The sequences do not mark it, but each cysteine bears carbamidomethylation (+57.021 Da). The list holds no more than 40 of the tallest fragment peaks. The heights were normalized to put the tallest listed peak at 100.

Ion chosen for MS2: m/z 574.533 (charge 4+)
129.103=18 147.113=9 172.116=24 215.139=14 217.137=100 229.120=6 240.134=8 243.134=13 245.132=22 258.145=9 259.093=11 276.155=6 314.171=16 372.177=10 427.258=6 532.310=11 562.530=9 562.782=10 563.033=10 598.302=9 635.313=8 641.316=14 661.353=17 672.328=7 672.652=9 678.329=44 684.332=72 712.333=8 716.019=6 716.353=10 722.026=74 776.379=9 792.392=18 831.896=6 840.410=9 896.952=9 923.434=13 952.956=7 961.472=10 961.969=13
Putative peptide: MLEEIQKKNEEMMEQKEK (confident, 99%)
Formula: C95H163N25O34S3 | Theoretical neutral mass: 2294.0956 Da | Intensity explained: 81% | Bond coverage: 13 of 17 | Protein: Guanylate-binding protein 2 (GBP2, P32456) | Residues: 503-520 | Taxon: Homo sapiens | Measured neutral mass: 2294.103 Da
Fragment annotation:
129.103 → y1-H2O
147.113 → y1
215.139 → int. LE-CO
217.137 → a2
243.134 → int. LE
245.132 → b2
258.145 → y2-H2O
259.093 → int. EE
276.155 → y2
372.177 → int. LEE
532.310 → y4
598.302 → y14+++
641.316 → y15+++
661.353 → y5
678.329 → b11-NH3++
684.332 → y16+++
712.333 → y11++
722.026 → y17+++
776.379 → y12++
792.392 → y6
831.896 → y13-NH3++
840.410 → y13++
896.952 → y14++
923.434 → y7
952.956 → y15-NH3++
961.472 → y15++
961.969 → y15++ isotope

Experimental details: The material is from Homo sapiens. Digest: trypsin. Ion dissociation was performed by HCD.